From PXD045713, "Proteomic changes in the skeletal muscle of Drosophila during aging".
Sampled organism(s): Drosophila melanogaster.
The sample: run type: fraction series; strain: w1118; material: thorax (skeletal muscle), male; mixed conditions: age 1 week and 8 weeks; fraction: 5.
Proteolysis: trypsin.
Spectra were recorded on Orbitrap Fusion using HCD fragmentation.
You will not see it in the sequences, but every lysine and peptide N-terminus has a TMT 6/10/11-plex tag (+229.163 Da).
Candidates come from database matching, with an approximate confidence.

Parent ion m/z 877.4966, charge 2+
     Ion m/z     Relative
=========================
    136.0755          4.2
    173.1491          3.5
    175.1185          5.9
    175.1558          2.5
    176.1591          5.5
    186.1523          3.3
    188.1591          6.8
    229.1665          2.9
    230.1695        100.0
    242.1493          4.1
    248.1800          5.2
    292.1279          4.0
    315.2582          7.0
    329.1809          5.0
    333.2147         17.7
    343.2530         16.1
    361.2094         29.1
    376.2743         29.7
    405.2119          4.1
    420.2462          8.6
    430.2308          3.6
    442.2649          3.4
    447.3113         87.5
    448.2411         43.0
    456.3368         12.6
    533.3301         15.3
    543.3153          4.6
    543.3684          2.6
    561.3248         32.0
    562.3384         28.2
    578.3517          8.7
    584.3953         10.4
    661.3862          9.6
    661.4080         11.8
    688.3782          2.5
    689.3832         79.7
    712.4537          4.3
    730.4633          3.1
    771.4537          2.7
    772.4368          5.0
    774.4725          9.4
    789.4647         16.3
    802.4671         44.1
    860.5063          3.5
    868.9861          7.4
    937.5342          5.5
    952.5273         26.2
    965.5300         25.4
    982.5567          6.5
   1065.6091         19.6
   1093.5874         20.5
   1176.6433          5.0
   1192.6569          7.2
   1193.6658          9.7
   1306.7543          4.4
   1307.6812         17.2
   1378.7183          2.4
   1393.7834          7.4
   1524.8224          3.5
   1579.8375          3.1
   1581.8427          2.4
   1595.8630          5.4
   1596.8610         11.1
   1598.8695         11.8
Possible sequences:
1) MSLQLYQVDAK - almost certain
Cleavages seen: 10 of 10 | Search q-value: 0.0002 | Source protein: non-specific serine/threonine protein kinase (AMPKalpha, Q5U118) | Taxon: Drosophila melanogaster | Neutral mass: 1752.979 Da | Order taken from the database: none
Annotated peaks:
136.0755 Y immonium
230.1695 whole tag
242.1493 int LQ
292.1279 int YQ
329.1809 int SLQ
333.2147 a(1)
361.2094 b(1)
376.2743 y(1)
405.2119 int QLY
420.2462 a(2)
430.2308 b(2)-H2O
442.2649 int SLQL
447.3113 y(2)
448.2411 b(2)
533.3301 a(3)
543.3153 b(3)-H2O
561.3248 b(3)
562.3384 y(3)
661.3862 a(4)
661.4080 y(4)
689.3832 b(4)
771.4537 y(5)-H2O
772.4368 y(5)-NH3
774.4725 a(5)
789.4647 y(5)
802.4671 b(5)
868.9861 parent-NH3++
937.5342 a(6)
952.5273 y(6)
965.5300 b(6)
1065.6091 y(7)
1093.5874 b(7)
1176.6433 y(8)-NH3
1192.6569 b(8)
1193.6658 y(8)
1306.7543 y(9)
1307.6812 b(9)
1378.7183 b(10)
1393.7834 y(10)